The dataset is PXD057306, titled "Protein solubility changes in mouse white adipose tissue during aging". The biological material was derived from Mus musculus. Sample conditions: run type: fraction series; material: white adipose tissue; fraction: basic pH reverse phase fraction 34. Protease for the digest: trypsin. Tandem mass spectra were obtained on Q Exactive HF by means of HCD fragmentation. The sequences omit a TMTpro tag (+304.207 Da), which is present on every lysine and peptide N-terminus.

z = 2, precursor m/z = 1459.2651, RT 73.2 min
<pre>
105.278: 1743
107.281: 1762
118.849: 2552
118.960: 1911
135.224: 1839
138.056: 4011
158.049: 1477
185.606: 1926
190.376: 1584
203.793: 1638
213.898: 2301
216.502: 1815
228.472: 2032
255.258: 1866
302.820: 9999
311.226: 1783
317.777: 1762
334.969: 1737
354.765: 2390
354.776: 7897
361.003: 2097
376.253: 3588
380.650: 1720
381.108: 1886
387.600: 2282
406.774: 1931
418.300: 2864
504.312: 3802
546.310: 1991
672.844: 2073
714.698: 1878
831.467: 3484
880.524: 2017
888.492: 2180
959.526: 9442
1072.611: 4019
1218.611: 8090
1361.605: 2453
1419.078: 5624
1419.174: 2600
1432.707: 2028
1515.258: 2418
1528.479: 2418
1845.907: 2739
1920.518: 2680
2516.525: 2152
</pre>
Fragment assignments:
- y10, 1218.611
- y12, 1432.707
- y16, 1845.907
- b1, 376.253
- b2, 504.312
- b6, 831.467
- b7, 888.492
- b8, 959.526
- b9, 1072.611
Possible identities:
#1 AQGAAQGAIWGAVVDTQNTEQTLQR: 0.90
Elemental formula: C118[13C]7H202N36[15N]2O42
Calculated monoisotopic mass: 2916.5014 Da
Intensity explained: 29%
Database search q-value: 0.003
Organism: Mus musculus